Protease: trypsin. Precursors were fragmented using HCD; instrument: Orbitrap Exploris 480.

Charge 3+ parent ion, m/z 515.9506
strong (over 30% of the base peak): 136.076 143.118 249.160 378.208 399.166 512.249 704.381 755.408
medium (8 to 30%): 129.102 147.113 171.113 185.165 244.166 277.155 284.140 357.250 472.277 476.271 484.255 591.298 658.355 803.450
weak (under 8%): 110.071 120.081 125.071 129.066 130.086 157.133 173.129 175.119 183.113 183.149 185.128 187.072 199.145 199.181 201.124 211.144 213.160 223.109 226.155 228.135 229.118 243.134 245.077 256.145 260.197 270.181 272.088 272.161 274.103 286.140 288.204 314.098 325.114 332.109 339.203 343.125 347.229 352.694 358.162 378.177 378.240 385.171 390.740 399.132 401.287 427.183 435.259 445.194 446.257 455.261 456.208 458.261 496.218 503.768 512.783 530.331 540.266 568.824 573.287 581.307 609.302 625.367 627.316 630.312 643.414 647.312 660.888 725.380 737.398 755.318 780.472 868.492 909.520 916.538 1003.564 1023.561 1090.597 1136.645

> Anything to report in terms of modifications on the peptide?
The answer is no.

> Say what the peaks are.
- y(1) +K, 147.11
- y(2) +L, 260.20
- y(3) +S, 347.23
- y(4) +E, 476.27
- y(5) +D, 591.30
- y(6) +I, 704.38
- y(6)^2, 352.69
- y(7) +V, 803.45
- y(8) +L, 916.54
- y(9) +S, 1003.56
- y(10) +S, 1090.60
- b(2) +GL, 171.11
- b(3) +V, 270.18
- b(7), 630.31
- y(1)-H2O, 129.10
- y(1)-NH3, 130.09
- y(4)-H2O, 458.26
- y(5)-H2O, 573.29
- b(8)-H2O, 725.38
- a(2), 143.12

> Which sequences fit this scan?
  GLVADSSLVIDESLK, probability 99%

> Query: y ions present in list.
y1, y2, y3, y4, y5, y6, y7, y8, y9 and y10.

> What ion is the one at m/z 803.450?
The identity of the m/z 803.450 peak is y(7): the last 7 residues (VIDESLK), charge 1+.

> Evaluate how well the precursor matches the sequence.
Using the theoretical m/z of 515.9505, one obtains an error of +0.1 ppm.

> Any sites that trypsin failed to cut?
Zero missed sites.